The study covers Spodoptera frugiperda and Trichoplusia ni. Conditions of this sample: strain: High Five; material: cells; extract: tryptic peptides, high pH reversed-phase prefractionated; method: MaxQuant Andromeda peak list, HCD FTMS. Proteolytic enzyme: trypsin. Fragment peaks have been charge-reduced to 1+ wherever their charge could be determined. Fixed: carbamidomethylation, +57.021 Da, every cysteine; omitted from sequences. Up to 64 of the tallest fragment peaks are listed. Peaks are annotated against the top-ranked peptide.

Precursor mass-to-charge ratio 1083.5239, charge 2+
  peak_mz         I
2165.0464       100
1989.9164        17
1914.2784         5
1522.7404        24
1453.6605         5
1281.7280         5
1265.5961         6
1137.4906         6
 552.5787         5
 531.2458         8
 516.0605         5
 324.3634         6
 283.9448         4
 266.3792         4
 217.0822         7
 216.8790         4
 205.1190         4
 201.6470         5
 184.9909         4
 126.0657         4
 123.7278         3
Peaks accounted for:
- y10, 1137.4906
- y11 +K, 1265.5961
- y14 +GSI, 1522.7404
- b2 +SE, 217.0822
- b5 +VNT, 531.2458
Rank 1: SEVNTLGSIKEESQATESEK
Assignment confidence: good
Close rivals: -
Molecular formula: C88H148N24O39
Calculated mass: 2165.0336 Da
Precursor mass error: -0.1 ppm
Share of listed intensity explained: 22%
Cleavages seen: 5 of 19
Measured neutral mass: 2165.033 Da
Residues the ladder does not order: S1-E2, V3-T5, G7-I9, E11-K20